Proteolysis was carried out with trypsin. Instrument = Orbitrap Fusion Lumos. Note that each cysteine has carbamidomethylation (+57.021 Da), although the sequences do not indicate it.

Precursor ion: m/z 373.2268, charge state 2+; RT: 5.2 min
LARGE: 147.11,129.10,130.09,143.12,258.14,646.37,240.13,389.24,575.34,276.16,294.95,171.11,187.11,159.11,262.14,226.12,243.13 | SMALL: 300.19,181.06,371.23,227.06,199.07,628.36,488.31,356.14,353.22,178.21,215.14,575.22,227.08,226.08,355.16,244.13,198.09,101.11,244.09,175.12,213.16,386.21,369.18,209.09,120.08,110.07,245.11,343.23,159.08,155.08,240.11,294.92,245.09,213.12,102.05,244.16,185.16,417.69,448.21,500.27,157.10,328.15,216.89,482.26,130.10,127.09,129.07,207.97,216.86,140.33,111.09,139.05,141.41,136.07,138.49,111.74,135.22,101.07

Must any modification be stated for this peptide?
No modifications to list.

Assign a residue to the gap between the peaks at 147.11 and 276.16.
Gap: 129.05 | Match: glutamate (E) | Residue mass: 129.04

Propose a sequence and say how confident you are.
#1 VASVLEK (confident)

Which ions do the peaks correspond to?
147.11 y1 +K; 276.16 y2 +E; 389.24 y3 +L; 488.31 y4 +V; 575.34 y5 +S; 646.37 y6 +A; 171.11 b2 +VA; 258.14 b3 +S; 129.10 y1-H2O; 130.09 y1-NH3; 371.23 y3-H2O; 628.36 y6-H2O; 240.13 b3-H2O; 143.12 a2; 159.08 int. AS; 159.11 int. SV-CO; 185.16 int. VL-CO; 187.11 int. SV; 213.16 int. VL; 215.14 int. LE-CO; 243.13 int. LE; 300.19 int. SVL; 101.11 immonium K; 102.05 immonium E

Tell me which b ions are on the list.
b2 and b3.

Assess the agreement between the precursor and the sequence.
m/z (calc) = 373.2264; error = +1.2 ppm.

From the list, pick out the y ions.
y1, y2, y3, y4, y5 and y6.